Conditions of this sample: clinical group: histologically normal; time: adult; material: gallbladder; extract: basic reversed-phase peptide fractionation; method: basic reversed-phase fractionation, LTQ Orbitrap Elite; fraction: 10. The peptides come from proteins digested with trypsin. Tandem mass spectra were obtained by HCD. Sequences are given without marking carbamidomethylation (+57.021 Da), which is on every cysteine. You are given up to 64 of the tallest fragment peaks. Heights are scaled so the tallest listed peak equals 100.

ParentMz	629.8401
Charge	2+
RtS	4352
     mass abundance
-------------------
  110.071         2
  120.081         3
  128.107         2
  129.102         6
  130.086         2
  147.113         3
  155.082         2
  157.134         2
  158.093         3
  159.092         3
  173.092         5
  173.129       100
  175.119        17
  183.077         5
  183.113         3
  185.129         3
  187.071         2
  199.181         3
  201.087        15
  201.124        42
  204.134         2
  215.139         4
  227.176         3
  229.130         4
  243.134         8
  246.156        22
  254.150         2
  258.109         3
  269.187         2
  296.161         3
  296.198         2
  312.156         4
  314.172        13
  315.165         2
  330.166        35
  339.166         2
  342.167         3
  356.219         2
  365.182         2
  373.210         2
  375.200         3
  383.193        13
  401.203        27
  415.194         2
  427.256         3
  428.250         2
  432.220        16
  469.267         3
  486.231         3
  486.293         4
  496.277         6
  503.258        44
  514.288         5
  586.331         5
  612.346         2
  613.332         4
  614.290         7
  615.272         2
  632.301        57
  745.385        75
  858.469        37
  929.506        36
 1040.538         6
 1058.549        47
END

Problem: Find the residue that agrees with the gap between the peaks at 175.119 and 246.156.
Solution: Spacing 71.037 -> alanine (A), residue mass 71.037.

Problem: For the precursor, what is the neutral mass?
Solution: A neutral mass of 1257.666 Da follows from (m/z − 1.00728) × 2.

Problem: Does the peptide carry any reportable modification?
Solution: Yep: deamidation on Q10.

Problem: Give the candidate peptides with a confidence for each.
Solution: SIEALLEAGQ(+0.98)AR
ID confidence: 99%

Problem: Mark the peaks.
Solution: 173.129: a2 | 745.385: y7 | 632.301: y6 | 1058.549: y10 | 503.258: y5 | 201.124: b2 | 858.469: y8 | 929.506: y9 | 330.166: b3 | 401.203: b4 | 246.156: y2 | 175.119: y1 | 432.220: y4 | 201.087: int. EA | 314.172: int. IEA | 383.193: b4-H2O | 243.134: int. IE | 614.290: y6-H2O | 496.277: b5-H2O | 1040.538: y10-H2O | 183.077: int. EA-H2O | 173.092: int. EA-CO | 514.288: b5 | 312.156: b3-H2O | 229.130: y2-NH3 | 215.139: int. IE-CO | 486.293: a5 | 296.161: int. IEA-H2O | 427.256: int. IEAL | 158.093: y1-NH3 | 486.231: y5-NH3 | 199.181: int. LL-CO | 258.109: int. EAG | 227.176: int. LL | 375.200: y3 | 185.129: int. AL | 183.113: b2-H2O | 157.134: int. AL-CO | 415.194: y4-NH3 | 373.210: a4 | 187.071: int. GQ(+0.98) | 356.219: int. LLE | 615.272: y6-NH3

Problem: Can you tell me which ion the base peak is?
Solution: The ion observed at m/z 173.129 is a2. It represents the first 2 residues (SI), charge 1+, minus CO.

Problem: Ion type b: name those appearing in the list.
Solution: b2, b3, b4 and b5.

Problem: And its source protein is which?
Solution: Ribosome-binding protein 1 (RRBP1, Q9P2E9), residues 959 to 970.

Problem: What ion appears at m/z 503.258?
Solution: It is y5 at m/z 503.258: the last 5 residues (AGQAR), charge 1+.